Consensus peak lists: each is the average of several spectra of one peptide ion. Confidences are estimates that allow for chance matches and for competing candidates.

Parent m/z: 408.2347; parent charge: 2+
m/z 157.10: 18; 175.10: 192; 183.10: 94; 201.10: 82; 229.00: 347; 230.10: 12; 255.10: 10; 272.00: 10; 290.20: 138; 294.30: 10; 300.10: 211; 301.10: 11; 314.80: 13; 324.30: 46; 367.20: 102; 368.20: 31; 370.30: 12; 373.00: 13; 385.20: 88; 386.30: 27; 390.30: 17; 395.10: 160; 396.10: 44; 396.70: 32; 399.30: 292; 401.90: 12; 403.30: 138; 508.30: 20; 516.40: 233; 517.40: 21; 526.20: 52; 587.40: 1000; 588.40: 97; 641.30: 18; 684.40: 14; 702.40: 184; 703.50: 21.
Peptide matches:
1) IDALLDR, 99%
Mods: none
Calculated mass: 814.4549 Da
Fragment assignments: y1 = 175.10, a2 = 201.10, b2 = 229.00, y2 = 290.20, b3 = 300.10, y3-18 or a4 = 385.20, b4-18 = 395.10, b4-18 13C = 396.10, p-18^2 = 399.30, y3 = 403.30, y4 = 516.40, y4 13C = 517.40, b5 = 526.20, y5 = 587.40, y5 13C = 588.40, y6 = 702.40, y6 13C = 703.50

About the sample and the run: Species of origin: Gallus gallus. The fragmentation method was CID. Expect fragment mass errors of up to 0.5 m/z.